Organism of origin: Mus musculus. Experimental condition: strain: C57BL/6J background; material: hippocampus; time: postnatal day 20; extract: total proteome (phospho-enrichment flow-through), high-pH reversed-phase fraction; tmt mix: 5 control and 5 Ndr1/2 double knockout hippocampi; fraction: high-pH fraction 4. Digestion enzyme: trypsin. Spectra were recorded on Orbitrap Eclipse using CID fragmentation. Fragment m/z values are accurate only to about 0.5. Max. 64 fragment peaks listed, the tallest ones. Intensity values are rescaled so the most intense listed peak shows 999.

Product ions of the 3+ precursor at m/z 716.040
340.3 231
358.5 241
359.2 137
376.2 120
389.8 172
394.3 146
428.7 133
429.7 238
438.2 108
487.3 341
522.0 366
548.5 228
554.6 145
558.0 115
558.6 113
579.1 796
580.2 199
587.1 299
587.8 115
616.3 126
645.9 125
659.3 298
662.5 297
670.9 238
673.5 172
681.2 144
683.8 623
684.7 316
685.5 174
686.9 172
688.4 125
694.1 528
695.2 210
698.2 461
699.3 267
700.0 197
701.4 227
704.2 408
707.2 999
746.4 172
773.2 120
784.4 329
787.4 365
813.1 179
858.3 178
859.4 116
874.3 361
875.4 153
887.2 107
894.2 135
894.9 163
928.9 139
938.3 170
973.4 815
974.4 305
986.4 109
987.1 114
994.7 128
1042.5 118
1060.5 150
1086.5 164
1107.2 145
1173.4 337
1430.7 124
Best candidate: [TMT6plex]-ISQTSQVSIDAAHGYSPR (prob. 99%)
Modified residues: a TMT 6/10/11-plex tag on the N-terminus | Formula: C89[13C]4H149N26[15N]O31 | Matched intensity: 50% | Backbone bonds with an ion: 13 of 17 | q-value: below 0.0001 | Protein: Ryanodine receptor 2 (Ryr2, E9Q401) | Organism: Mus musculus
Annotated peaks:
340.3 231 n/a
358.5 241 y6^2
359.2 137 y3
376.2 120 n/a
389.8 172 n/a
394.3 146 y7^2
428.7 133 n/a
429.7 238 y8^2
438.2 108 n/a
487.3 341 y9^2
522.0 366 y4
548.5 228 n/a
554.6 145 n/a
558.0 115 n/a
558.6 113 n/a
579.1 796 y5
580.2 199 y5 M+1
587.1 299 y11^2 or b9^2
587.8 115 n/a
616.3 126 n/a
645.9 125 n/a
659.3 298 b4
662.5 297 n/a
670.9 238 n/a
673.5 172 n/a
681.2 144 n/a
683.8 623 n/a
684.7 316 n/a
685.5 174 n/a
686.9 172 n/a
688.4 125 n/a
694.1 528 n/a
695.2 210 n/a
698.2 461 y6-18
699.3 267 y6-18 M+1
700.0 197 n/a
701.4 227 n/a
704.2 408 n/a
707.2 999 n/a
746.4 172 b5
773.2 120 n/a
784.4 329 b13^2
787.4 365 y7
813.1 179 b14^2
858.3 178 y8
859.4 116 y8 M+1
874.3 361 b6
875.4 153 b6 M+1
887.2 107 n/a
894.2 135 b15^2
894.9 163 n/a
928.9 139 b16-18^2
938.3 170 n/a
973.4 815 b7 or y9
974.4 305 n/a
986.4 109 b17^2
987.1 114 n/a
994.7 128 n/a
1042.5 118 b8-18
1060.5 150 b8
1086.5 164 y10
1107.2 145 n/a
1173.4 337 y11
1430.7 124 b12